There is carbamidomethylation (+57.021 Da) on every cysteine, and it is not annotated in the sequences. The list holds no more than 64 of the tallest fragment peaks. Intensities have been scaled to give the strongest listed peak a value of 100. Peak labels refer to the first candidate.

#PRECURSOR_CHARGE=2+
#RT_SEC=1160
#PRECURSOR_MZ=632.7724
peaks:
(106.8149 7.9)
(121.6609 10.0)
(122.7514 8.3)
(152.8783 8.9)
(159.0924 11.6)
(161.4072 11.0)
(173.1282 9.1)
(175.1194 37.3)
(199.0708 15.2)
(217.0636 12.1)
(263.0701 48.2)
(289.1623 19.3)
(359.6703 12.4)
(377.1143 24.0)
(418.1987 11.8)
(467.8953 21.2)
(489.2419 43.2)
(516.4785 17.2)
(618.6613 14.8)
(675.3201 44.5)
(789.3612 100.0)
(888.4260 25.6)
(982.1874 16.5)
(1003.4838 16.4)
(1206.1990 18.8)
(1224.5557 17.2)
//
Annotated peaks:
m/z 175.1194: y1 +R
m/z 289.1623: y2 +N
m/z 418.1987: y3 +E
m/z 489.2419: y4 +A
m/z 675.3201: y5 +W
m/z 789.3612: y6 +N
m/z 888.4260: y7 +V
m/z 263.0701: b2 +M[Oxidation]D
m/z 377.1143: b3 +N
m/z 199.0708: b2-CH4SO
m/z 159.0924: immonium W
Proposed peptide: M[Oxidation]DNVNWAENR, probability 99%
Formula: C51H77N17O19S
Bonds covered: 8 of 9
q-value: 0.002
Observed mass: 1263.530 Da
Stretches of unproven order: M1-D2

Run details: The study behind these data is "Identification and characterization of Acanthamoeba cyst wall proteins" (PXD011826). This one is from Acanthamoeba castellanii str. Neff. Recorded for this sample: strain: Neff; material: purified mature cyst walls. The protease used was trypsin.